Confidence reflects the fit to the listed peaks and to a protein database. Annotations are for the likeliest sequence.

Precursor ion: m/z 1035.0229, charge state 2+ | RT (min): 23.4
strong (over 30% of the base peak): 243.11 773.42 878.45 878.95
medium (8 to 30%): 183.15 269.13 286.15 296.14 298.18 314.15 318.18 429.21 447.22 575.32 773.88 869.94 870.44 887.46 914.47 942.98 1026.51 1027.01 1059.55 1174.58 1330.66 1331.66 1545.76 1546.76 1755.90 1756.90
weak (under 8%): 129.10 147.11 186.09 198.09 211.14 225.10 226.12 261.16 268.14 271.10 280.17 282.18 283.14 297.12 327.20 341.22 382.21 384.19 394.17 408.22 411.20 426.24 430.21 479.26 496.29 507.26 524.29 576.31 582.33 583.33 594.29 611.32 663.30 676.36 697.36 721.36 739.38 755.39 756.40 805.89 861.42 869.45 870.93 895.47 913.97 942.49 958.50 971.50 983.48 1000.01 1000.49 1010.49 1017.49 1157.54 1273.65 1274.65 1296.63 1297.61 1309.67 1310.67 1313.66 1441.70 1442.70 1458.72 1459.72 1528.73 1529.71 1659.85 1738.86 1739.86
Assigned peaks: 129.10 (y1-H2O) | 147.11 (y1) | 183.15 (int(PI-CO)) | 186.09 (b2) | 211.14 (int(PI)) | 225.10 (b3-H2O) | 226.12 (int(GAP)) | 243.11 (b3) | 261.16 (y2) | 280.17 (int(PIS-H2O)) | 282.18 (int(API)) | 283.14 (int(ANP)) | 286.15 (a4) | 296.14 (b4-H2O) | 297.12 (b4-NH3) | 298.18 (int(PIS)) | 314.15 (b4) | 318.18 (y3) | 327.20 (int(PTK)) | 394.17 (b5-NH3) | 411.20 (b5) | 426.24 (int(PISQ)) | 429.21 (y4-H2O) | 447.22 (y4) | 496.29 (a6) | 507.26 (b6-NH3) | 524.29 (b6) | 575.32 (y5) | 583.33 (a7) | 594.29 (b7-NH3) | 611.32 (b7) | 676.36 (y6) | 739.38 (b8) | 773.42 (y7) | 869.45 (y8-H2O) | 869.94 (y17-NH3 2+) | 870.44 (y8-NH3) | 878.45 (y17 2+) | 887.46 (y8) | 895.47 (b10) | 913.97 (y18 2+) | 958.50 (y9) | 1010.49 (b11) | 1026.51 (p-NH3 2+) | 1027.01 (p-NH3 2+ isotope) | 1059.55 (y10) | 1157.54 (y11-NH3) | 1174.58 (y11) | 1273.65 (y12) | 1274.65 (y12 isotope) | 1296.63 (b14) | 1330.66 (y13) | 1331.66 (y13 isotope) | 1441.70 (y14-NH3) | 1442.70 (y14-NH3 isotope) | 1458.72 (y14) | 1459.72 (y14 isotope) | 1528.73 (y15-NH3) | 1545.76 (y15) | 1546.76 (y15 isotope) | 1738.86 (y17-NH3) | 1739.86 (y17-NH3 isotope) | 1755.90 (y17) | 1756.90 (y17 isotope)
Likeliest peptide: ANGAPISQGVDTANPTKQ[+0.9840]GNK
Confidence: 0.98
Modified residues: deamidation on Q18
Monoisotopic mass: 2068.0185 Da
Share of listed intensity explained: 71%
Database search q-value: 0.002
Precursor neutral mass: 2068.031 Da
Order taken from the database: A1-N2

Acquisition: Species: Homo sapiens. The sample was digested using trypsin. MS instrument: Q Exactive | fragmentation: HCD.